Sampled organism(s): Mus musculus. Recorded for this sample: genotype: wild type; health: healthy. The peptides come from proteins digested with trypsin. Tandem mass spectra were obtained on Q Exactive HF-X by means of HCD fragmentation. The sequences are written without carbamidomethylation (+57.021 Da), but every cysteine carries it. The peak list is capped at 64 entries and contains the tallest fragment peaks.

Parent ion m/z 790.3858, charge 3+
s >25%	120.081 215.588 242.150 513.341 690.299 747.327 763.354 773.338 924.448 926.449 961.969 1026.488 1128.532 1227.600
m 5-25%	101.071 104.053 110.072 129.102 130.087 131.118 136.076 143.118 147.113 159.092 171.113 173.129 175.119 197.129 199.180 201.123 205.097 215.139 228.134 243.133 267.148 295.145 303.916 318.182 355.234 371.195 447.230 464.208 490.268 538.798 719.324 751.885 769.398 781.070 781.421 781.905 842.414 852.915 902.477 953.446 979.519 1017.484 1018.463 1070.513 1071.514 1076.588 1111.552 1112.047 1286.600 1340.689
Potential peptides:
1. FGIEAFSDCLRYEMHPLGVK	high
Molecular formula: C107H161N27O30S2
Calculated monoisotopic mass: 2368.1344 Da
Precursor error: +0.5 ppm
Share of listed intensity explained: 38%
Protein: D-beta-hydroxybutyrate dehydrogenase, mitochondrial (Bdh1, Q80XN0)
Protein's organism: Mus musculus
Neutral mass: 2368.136 Da
Interpreted peaks: 104.053 Imm-M | 110.072 Imm-H | 120.081 Imm-F | 129.102 y1-H2O | 130.087 y1-NH3 | 136.076 Imm-Y | 147.113 y1 | 205.097 b2 | 318.182 b3 | 371.195 internal GIEA | 447.230 b4 | 513.341 y5 | 751.885 y12²⁺ | 852.915 y14²⁺ | 926.449 y15²⁺ | 953.446 y16-NH3²⁺ | 961.969 y16²⁺ | 1017.484 y17-H2O²⁺ | 1026.488 y17²⁺ | 1111.552 y19²⁺ | 1112.047 y19²⁺ isotope